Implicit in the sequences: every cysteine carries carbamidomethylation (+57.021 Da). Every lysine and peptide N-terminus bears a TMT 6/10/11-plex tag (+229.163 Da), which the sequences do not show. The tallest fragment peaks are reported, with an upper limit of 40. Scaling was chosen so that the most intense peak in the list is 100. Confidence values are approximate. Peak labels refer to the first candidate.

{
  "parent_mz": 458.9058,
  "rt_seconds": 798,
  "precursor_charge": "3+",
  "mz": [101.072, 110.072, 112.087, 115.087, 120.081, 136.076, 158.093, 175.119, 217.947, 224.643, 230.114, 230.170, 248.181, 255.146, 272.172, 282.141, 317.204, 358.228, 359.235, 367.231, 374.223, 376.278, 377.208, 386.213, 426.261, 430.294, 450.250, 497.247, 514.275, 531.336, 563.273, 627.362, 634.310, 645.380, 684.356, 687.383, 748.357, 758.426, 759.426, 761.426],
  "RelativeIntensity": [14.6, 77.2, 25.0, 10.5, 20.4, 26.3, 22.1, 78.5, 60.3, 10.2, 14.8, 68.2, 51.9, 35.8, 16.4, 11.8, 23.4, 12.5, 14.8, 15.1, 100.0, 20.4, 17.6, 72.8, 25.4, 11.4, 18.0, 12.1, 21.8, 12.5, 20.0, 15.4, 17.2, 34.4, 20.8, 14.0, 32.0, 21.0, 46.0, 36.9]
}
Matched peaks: y1 (175.119), y3 (386.213), y4 (514.275), y5 (627.362), b1 (377.208), b3 (563.273), b4 (634.310), b5 (748.357), y1-NH3 (158.093), y4-NH3 (497.247), b5-CH4SO (684.356), immonium Q (101.072), immonium R-NH3 (112.087), whole tag (230.170)
Peptide: M[Oxidation]EGANIQPNR, 0.99
Calculated mass: 1373.6924 Da
Precursor error: +2.3 ppm
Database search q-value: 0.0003
Source protein: Leucine-rich PPR motif-containing protein, mitochondrial (Lrpprc, Q5SGE0)
Observed mass: 1373.696 Da
Residues whose order the peaks leave open: E2-G3, P8-N9

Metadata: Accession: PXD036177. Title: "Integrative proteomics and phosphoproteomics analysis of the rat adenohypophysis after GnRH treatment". The biological source of the sample is Rattus norvegicus. Experimental condition: material: adenohypophysis; multiplexed conditions: negative control and GnRH (gonadorelin) treated. The peptides come from proteins digested with trypsin. Which instrument and fragmentation? Q Exactive HF and HCD.